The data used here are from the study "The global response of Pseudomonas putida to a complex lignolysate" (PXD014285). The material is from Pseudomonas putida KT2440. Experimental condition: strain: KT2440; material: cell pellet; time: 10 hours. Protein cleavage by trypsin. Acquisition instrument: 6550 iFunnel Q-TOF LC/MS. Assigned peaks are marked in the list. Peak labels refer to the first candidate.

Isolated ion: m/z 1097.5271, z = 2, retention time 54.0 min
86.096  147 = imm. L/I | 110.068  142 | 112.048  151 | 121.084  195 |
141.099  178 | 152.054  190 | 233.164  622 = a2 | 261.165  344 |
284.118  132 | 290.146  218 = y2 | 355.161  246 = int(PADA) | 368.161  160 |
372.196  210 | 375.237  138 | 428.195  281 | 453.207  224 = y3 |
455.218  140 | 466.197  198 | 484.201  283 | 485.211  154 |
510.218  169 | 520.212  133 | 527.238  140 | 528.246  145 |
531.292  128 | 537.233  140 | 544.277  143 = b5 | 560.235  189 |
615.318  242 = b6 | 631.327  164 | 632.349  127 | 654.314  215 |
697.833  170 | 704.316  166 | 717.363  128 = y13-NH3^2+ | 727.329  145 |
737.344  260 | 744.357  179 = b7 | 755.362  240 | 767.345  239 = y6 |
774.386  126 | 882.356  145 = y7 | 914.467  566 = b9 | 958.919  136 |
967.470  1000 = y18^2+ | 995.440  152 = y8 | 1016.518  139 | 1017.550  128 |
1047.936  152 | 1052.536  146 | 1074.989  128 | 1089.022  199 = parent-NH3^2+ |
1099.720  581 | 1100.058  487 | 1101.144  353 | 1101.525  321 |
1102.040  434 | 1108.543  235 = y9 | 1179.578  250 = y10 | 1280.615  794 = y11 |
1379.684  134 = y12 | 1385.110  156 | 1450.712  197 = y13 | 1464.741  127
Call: FIPADAEAVTALLDQDAYDR - 0.99
Molecular formula: C97H148N24O34
Precursor mass error: -8.8 ppm
Organism: Pseudomonas putida